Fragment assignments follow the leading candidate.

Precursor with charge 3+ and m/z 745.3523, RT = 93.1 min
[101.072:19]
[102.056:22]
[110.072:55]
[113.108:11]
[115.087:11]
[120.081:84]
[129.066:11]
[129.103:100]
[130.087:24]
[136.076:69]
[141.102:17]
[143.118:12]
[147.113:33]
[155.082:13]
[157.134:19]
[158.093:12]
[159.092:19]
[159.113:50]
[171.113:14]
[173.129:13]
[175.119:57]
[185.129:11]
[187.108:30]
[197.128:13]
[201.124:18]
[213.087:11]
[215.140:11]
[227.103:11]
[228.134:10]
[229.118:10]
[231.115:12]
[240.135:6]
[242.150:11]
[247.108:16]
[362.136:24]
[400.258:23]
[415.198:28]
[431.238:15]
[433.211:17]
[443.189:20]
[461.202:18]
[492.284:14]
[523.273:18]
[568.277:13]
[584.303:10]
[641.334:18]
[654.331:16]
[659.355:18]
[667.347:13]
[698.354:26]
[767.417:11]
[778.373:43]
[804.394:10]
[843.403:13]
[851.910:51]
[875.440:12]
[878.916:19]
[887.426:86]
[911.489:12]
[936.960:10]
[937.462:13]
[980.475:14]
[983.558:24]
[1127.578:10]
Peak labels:
y1 +R: 175.12
y3 +QQ: 431.24
y5 +VE: 659.36
y8^2 +RTE: 523.27
y10^2 +HV: 641.33
y11^2 +N: 698.35
y12^2 +C(+57.02): 778.37
y13^2 +F: 851.91
y14^2 +A: 887.43
y15^2 +V: 936.96
y16^2 +S: 980.48
b3 +(-17.03)-QYS: 362.14
b4 +V: 461.20
y1-17: 158.09
y9-17: 1127.58
y13-17^2: 843.40
y14-17^2: 878.92
b4-18: 443.19
a2: 247.11
a4: 433.21
internal VA-28: 143.12
internal SV-28: 159.11
internal VA: 171.11
internal SV: 187.11
internal EV-28: 201.12
internal EV: 229.12
imm. Q: 101.07
imm. E: 102.06
imm. H: 110.07
imm. F: 120.08
imm. Y: 136.08
y15^2 13C: 937.46
What it could be:
  (-17.03)-QYSVAFC(+57.02)NHVRTEVEQQR, probability 0.99
PTMs: cyclisation to pyroglutamate on the N-terminus and carbamidomethylation on C7
Chemical formula: C95H144N30O31S
Calculated monoisotopic mass: 2233.0334 Da
Matched intensity: 62%
Measured neutral mass: 2233.035 Da

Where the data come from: Species of origin: Homo sapiens. Experimental condition: material: primary fibroblasts; treatment: interleukin 1-beta; extract: cytoplasmic fraction; method: Q Exactive, data-dependent, label-free. Digestion protease: trypsin. Peptide fragmentation: HCD.